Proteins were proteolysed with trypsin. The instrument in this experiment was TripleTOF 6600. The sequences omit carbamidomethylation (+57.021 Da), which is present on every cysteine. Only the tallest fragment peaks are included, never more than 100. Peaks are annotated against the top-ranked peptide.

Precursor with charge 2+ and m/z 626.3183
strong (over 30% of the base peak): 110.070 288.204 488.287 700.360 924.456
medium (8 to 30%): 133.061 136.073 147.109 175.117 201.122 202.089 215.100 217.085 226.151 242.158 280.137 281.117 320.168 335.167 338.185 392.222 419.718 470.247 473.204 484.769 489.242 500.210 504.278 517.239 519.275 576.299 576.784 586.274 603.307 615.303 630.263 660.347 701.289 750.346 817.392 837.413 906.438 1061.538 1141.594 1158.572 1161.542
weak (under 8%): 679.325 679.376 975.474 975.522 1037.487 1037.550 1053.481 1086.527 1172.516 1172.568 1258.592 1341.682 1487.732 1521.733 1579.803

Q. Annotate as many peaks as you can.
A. Imm-H at 110.07, y1 at 175.12, int. LS at 201.12, b2 at 215.10, y2 at 288.20, y4 at 488.29, y9^2+ at 519.28, y10^2+ at 576.78, y5-NH3 at 586.27, y5 at 603.31, y6 at 700.36, b8-H2O at 817.39, y7 at 837.41, y8-H2O at 906.44, y8 at 924.46, y9 at 1037.55

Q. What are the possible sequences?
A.
1. VDLSHPDAELR | confident, 99%

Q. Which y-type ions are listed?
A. y1, y2, y4, y5, y6, y7, y8, y9 and y10.

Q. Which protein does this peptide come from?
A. ubiquitinyl hydrolase 1 (LOC101501692, A0A1S2Y3Q7), residues 937 to 947.

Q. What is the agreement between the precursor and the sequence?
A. The deviation from the calculated m/z of 626.3200 is -2.8 ppm.